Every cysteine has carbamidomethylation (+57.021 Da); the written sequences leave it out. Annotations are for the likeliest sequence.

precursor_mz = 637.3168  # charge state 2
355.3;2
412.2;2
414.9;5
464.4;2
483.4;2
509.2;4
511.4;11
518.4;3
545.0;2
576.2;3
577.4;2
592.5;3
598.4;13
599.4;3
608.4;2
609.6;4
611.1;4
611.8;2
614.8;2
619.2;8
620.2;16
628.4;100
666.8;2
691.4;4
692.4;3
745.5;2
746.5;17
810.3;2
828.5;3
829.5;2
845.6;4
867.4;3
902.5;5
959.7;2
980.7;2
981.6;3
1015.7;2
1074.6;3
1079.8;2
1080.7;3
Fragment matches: 355.3 (y3 +LSK(+8)), 518.4 (y4 +Y), 746.5 (y6 +NN), 845.6 (y7 +V), 1074.6 (y9 +DN), 828.5 (y7-NH3), 412.2 (b4-NH3), 511.4 (b5-NH3), 902.5 (b8-NH3), 1015.7 (b9-NH3), 628.4 (precursor-H2O++), 829.5 (y7-NH3 13C)
Peptide call: QADNVNNYLSK(+8)
Chance of being right: 99%
Monoisotopic mass: 1272.6190 Da
Taxon: Staphylococcus aureus
Neutral mass: 1272.619 Da

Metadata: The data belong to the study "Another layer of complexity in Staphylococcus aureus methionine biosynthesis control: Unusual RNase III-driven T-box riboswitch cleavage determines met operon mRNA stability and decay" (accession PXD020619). Material from Staphylococcus aureus subsp. aureus str. Newman was analysed. Protease for the digest: trypsin. These are CID spectra. Low-resolution MS/MS; allow 0.5 m/z on fragment masses.